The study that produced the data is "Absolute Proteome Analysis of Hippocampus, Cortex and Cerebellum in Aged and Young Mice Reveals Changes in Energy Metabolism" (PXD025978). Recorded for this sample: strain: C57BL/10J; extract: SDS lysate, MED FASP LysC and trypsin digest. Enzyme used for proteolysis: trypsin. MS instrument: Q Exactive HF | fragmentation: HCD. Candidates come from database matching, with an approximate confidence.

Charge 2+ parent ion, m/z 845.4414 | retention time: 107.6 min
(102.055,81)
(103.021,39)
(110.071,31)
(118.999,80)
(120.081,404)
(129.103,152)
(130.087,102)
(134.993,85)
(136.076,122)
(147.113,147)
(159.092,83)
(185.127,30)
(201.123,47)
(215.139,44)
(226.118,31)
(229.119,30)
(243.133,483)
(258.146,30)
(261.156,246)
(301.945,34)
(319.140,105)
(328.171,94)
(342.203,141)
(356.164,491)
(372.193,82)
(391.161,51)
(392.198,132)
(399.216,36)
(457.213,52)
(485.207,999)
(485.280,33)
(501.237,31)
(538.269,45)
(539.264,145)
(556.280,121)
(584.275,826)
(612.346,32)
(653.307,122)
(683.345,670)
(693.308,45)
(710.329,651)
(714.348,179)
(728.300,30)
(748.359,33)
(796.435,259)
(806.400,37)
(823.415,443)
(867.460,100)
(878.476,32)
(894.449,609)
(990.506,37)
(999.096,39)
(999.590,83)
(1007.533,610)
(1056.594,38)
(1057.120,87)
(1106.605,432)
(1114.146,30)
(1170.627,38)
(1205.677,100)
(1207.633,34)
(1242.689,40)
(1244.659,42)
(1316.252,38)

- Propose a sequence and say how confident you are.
  [Gln->pyro-Glu]-QMLEVVLAIGNFMNK, confident

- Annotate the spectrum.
  E immonium at 102.055, F immonium at 120.081, y1-H2O at 129.103, y1-NH3 at 130.087, y1 at 147.113, int(LA) at 185.127, int(EV-CO) at 201.123, int(LE-CO) at 215.139, int(EV) at 229.119, int(LE) at 243.133, y2 at 261.156, int(GNF) at 319.140, a3 at 328.171, int(LEV) at 342.203, b3 at 356.164, y3 at 392.198, a4 at 457.213, b4 at 485.207, y4 at 539.264, a5 at 556.280, b5 at 584.275, y5 at 653.307, b6 at 683.345, y6-NH3 at 693.308, y6 at 710.329, b7 at 796.435, y7 at 823.415, b8 at 867.460, y8 at 894.449, y9-NH3 at 990.506, y9 at 1007.533, y10 at 1106.605, y11 at 1205.677

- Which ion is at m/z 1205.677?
  You are looking at y11 at m/z 1205.677, which corresponds to the last 11 residues (VVLAIGNFMNK), charge 1+.

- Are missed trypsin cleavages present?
  It has none.

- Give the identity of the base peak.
  Peak m/z 485.207 -> b4: the first 4 residues (QMLE), charge 1+.

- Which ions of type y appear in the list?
  y1, y2, y3, y4, y5, y6, y7, y8, y9, y10 and y11.